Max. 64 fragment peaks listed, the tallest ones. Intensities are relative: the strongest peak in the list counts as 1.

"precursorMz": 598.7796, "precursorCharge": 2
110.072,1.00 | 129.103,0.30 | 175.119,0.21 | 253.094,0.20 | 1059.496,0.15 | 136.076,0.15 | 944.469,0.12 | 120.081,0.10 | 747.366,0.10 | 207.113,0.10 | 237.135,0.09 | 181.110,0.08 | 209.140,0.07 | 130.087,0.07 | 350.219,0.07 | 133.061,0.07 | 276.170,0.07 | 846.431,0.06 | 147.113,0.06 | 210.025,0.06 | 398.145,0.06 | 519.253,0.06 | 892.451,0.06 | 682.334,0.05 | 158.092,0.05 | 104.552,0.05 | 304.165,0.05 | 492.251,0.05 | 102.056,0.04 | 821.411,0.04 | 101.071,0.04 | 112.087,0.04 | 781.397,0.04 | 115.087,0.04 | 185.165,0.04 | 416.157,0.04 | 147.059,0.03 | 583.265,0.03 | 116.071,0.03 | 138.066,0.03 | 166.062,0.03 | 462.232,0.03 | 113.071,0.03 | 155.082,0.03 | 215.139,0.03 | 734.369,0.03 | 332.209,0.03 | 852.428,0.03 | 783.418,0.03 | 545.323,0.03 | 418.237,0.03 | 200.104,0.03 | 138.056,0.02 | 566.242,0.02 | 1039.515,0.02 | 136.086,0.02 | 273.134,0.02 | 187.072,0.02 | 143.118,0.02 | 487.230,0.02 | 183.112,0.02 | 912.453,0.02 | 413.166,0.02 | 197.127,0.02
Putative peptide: HDYVVC[+71.0371]YAR
ID confidence: 0.70
Measured neutral mass: 1195.545 Da
Peak labels:
110.072  immonium H
175.119  y(1)+
253.094  b(2)+
1059.496  y(8)+
136.076  immonium Y
944.469  y(7)+
398.145  b(3)-H2O+
682.334  y(5)+
158.092  y(1)-NH3+
112.087  immonium R-NH3
781.397  y(6)+
416.157  b(3)+
583.265  y(4)+
566.242  y(4)-NH3+

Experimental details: Sample from Bordetella bronchiseptica. Peptides were generated by digestion with trypsin. Analysis was carried out on Q Exactive.